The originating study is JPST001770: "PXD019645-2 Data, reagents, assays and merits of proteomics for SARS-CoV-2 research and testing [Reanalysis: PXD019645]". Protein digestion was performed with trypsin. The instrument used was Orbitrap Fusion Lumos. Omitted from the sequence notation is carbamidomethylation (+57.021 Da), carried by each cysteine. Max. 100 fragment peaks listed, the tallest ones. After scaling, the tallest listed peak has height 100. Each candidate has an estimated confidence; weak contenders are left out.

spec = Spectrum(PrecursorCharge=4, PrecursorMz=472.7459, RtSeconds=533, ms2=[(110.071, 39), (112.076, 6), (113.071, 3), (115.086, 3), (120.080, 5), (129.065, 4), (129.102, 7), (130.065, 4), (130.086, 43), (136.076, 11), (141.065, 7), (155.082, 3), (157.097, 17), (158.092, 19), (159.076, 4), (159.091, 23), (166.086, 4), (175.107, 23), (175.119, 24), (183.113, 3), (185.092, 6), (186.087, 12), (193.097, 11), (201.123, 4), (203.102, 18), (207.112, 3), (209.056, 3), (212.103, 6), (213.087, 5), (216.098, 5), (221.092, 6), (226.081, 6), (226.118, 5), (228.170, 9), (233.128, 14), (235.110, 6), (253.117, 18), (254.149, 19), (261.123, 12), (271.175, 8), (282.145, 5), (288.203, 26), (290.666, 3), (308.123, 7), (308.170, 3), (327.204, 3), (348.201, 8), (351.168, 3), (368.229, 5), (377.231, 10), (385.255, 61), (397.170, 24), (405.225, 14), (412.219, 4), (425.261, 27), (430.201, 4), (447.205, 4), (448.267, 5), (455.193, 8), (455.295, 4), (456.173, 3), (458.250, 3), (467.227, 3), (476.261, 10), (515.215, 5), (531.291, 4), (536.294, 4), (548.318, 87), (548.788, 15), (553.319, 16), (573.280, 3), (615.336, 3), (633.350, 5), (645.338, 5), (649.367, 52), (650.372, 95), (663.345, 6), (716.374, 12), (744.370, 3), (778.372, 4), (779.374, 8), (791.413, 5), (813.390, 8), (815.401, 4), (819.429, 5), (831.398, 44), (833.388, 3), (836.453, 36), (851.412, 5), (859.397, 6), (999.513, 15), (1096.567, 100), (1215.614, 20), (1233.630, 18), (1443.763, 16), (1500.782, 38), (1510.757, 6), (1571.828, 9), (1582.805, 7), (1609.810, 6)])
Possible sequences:
1) TTNAGPLHPYWPQHLR (confidence 99%)
Chemical formula: C87H126N26O22; Calculated mass: 1886.9540 Da; Error: +0.3 ppm; Share of listed intensity explained: 51%; Backbone bonds with an ion: 13 of 15; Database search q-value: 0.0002; Precursor neutral mass: 1886.954 Da; Stretches of unproven order: P6-L7
Ion assignments:
y1 175.119
y2 288.203
y3 425.261
y4 553.319
y5 650.372
y6 836.453
y7 999.513
y8 1096.567
y8(2+) 548.788
y9 1233.630
y11 1443.763
y12 1500.782
y13 1571.828
b2 203.102
y1-17 158.092
y2-17 271.175
y4-17 536.294
y5-17 633.350
y6-17 819.429
b2-18 185.092
a2 175.107
int AG 129.065
int GP 155.082
int NA 186.087
int TN 216.098
int PQ 226.118
int PY-28 233.128
int PY 261.123
int PLH 348.201
int GPLH 405.225
int PYW 447.205
int PQHL 476.261
immonium H 110.071
immonium Y 136.076
immonium W 159.091